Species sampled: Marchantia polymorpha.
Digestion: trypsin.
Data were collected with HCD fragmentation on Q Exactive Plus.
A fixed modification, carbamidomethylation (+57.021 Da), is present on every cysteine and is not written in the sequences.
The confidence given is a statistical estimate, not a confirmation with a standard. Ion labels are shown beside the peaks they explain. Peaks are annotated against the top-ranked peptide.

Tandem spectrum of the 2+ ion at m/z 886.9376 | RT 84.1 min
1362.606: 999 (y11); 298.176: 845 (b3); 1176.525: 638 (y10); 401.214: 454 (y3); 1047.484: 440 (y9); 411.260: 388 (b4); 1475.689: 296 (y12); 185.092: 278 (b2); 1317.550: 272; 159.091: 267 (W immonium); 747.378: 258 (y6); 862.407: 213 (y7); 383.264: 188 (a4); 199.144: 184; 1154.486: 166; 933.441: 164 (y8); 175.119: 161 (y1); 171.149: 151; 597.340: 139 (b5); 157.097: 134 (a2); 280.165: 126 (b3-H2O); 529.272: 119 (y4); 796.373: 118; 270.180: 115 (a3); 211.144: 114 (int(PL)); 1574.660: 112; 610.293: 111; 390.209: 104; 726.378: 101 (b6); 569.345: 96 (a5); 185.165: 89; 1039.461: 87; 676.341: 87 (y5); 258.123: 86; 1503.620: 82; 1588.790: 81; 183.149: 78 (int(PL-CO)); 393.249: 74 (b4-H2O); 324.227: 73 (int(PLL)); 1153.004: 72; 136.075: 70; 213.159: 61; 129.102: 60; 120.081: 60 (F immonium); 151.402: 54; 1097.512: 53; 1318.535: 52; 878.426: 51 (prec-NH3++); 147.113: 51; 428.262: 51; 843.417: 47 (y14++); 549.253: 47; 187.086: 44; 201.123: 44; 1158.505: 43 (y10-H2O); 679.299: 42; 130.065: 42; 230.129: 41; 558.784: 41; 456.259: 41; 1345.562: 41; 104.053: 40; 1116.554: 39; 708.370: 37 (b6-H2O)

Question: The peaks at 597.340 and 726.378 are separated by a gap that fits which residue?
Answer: The gap equals 129.038 and corresponds to glutamate (E), which has a residue mass of 129.043.

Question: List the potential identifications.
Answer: SPLLWENADAFQPER
Probability correct: 99%
Likely interfering peptide: VVAWYDNEWGYSQR (2+, m/z 886.90): b2 = 199.144; y3 = 390.209; b4 = 456.259; y5 = 610.293; y6 = 796.373; y8 = 1039.461; y9 = 1154.486; y10 = 1317.550; y11 = 1503.620; y12 = 1574.660